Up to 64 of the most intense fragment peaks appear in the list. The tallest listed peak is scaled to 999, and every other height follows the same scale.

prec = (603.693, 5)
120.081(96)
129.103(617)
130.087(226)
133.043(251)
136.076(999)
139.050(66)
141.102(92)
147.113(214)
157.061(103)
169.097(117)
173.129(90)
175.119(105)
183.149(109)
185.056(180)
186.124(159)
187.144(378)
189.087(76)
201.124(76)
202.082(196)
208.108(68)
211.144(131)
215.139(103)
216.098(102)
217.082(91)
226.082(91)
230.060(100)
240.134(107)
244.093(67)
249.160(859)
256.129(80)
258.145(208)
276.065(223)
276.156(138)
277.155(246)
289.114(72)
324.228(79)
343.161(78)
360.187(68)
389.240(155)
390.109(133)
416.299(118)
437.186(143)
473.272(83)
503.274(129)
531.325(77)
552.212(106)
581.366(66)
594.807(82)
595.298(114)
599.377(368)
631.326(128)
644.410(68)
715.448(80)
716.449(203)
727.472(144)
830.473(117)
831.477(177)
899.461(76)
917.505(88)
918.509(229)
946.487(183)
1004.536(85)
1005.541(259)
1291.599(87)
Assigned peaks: imm. Y = 136.076, a(2) = 249.160, y(1)-H2O = 129.103, int TI-CO = 187.144, y(5) = 599.377, imm. C(cam) = 133.043, b(2) = 277.155, y(1)-NH3 = 130.087, int C[Carbamidomethyl]D = 276.065, y(1) = 147.113, y(2)-H2O = 258.145, y(15) 2+ = 946.487, y(3) = 389.240, y(6) = 727.472, b(3) = 437.186, y(2) = 276.156, int C[Carbamidomethyl]DN = 390.109, int PL = 211.144, y(15) 3+ = 631.326, int PL-CO = 183.149, b(4) = 552.212, int TI = 215.139, int QD-CO = 216.098, int DT = 217.082, int IS-CO = 173.129, y(10) = 1291.599, int ISSK[Carbamidomethyl] = 473.272, int PLL = 324.228, int IS = 201.124, int DT-CO = 189.087, int SSK[Carbamidomethyl] = 360.187, int QD = 244.093, y(5)-H2O = 581.366
Rank 1: YIC[Carbamidomethyl]DNQDTISSK[Carbamidomethyl]LKEC[Carbamidomethyl]C[Carbamidomethyl]DKPLLEK
Probability: 20%
Lower-ranked matches: YIC[Carbamidomethyl]DNQDTISSKLK[Carbamidomethyl]EC[Carbamidomethyl]C[Carbamidomethyl]DKPLLEK (20%)
The peaks do not settle the modification site.
Precursor neutral mass: 3013.429 Da

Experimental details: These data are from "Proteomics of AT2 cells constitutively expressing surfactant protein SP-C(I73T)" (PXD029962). The sample was prepared from Mus musculus. Digested with trypsin. Fragmentation by HCD; spectra measured on Q Exactive HF.